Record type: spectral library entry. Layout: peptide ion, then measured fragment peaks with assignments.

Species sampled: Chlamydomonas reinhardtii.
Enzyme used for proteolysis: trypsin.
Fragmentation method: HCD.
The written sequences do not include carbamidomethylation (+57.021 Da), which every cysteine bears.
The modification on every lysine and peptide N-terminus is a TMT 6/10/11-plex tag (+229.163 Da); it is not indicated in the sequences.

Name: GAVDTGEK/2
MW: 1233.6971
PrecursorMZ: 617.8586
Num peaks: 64
110.071 3
112.087 6
116.071 2
158.092 7
173.150 4
175.119 27
175.156 6
176.160 9
186.153 5
188.159 9
230.170 100 tag ion
259.197 6 a1
271.176 2
272.172 6
287.191 19 b1
288.202 14
330.233 16 a2
331.218 3
345.198 2
358.228 34 b2
376.275 40 y1
402.255 2
429.302 11 a3
457.296 22 b3
470.237 6
473.291 2
474.240 2
489.360 3
505.318 9 y2
544.793 6
553.795 9
562.339 20 y3
572.324 79 b4
585.821 3
588.317 13
595.841 6
608.851 11 parent-H2O++
629.348 2
645.378 3 y4-H2O
646.352 10
647.355 12
663.386 63 y4
673.372 12 b5
730.392 11 b6
761.388 2 y5-NH3
778.413 25 y5
817.424 3
818.429 6
831.442 7 a7
859.434 22 b7
877.470 11
904.456 6
920.453 2
946.472 5
947.471 9
948.523 8 y7
1005.543 19
1059.560 13
1061.577 2
1062.567 8
1076.579 39
1077.578 68
1079.587 25
1080.585 29
Estimated confidence: 0.99

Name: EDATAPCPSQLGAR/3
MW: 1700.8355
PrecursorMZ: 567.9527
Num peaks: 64
110.071 9
112.086 3 immonium R-NH3
115.083 2
115.086 33
116.070 3
133.042 6 immonium C(cam)
136.075 2
157.097 3 internal-PS-CO
158.092 3 y1-NH3
167.081 3 internal-PS-H2O
175.118 19 y1
183.112 2
185.091 3 internal-PS
216.096 2 internal-SQ
230.095 37 internal-PC-CO
230.169 23 tag ion
244.392 2
246.155 2 y2
248.180 3
258.089 17 internal-PC
272.171 2
286.107 2
286.150 2 y3-NH3
287.690 3
295.139 6 internal-PSQ-H2O
303.176 3 y3
313.149 7 internal-PSQ
314.659 8
359.211 8 b1
364.704 7 y7++
376.274 16
382.184 2
399.233 3 y4-NH3
416.259 5 y4
433.174 3
447.311 2
473.324 2
474.238 37 b2
477.322 2
489.360 2
527.290 2 y5-NH3
535.261 2
544.318 8 y5
545.275 22 b3
576.353 3
602.294 16
613.343 2 y6-H2O
618.327 10 a4
628.310 32 b4-H2O
631.351 13 y6
645.335 3
646.322 53 b4
673.332 6
675.421 2
689.361 13 a5
699.349 12 b5-H2O
710.392 3 y7-H2O
711.377 6 y7-NH3
717.358 40 b5
728.402 100 y7
888.431 10 y8
946.248 2
946.443 3
985.486 17 y9
Estimated confidence: 0.99

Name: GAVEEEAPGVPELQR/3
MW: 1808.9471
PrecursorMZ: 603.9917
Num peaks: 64
116.070 4
120.080 3
136.075 12
155.081 66 internal-PG
158.092 4 y1-NH3
169.096 2 internal-AP
173.091 3
175.118 22 y1
199.107 6 internal-PE-CO
213.086 2
213.122 15
226.117 5 internal-APG
226.154 16
227.102 16 internal-PE
230.169 18 tag ion
241.081 15 internal-EE-H2O
242.149 4 internal-LQ
247.106 3
254.149 14 internal-PGV
257.123 3
259.091 12 internal-EE
269.123 3
270.143 33
286.150 7 y2-NH3
287.190 5 b1
297.190 2
303.176 4 y2
321.680 10 y5++
330.232 7 a2
340.185 7 internal-PEL
341.180 10
352.112 3
358.227 24 b2
376.274 22
382.206 2
399.233 4 y3-NH3
416.259 17 y3
425.236 3
429.300 11 a3
447.311 20
448.251 3 y8++
457.295 42 b3
468.243 4 internal-PELQ
489.358 3
545.302 8 y4
558.342 12 a4
576.352 16
586.337 60 b4
625.327 10 y5-NH3
642.354 100 y5
687.384 14 a5
715.379 68 b5
739.416 18
741.423 5 y6
798.444 20 y7
816.426 18 a6
844.421 59 b6
850.446 4
867.473 5
887.463 6 a7
895.495 59 y8
915.458 19 b7
966.532 3 y9
1069.531 3 b9
Estimated confidence: 0.99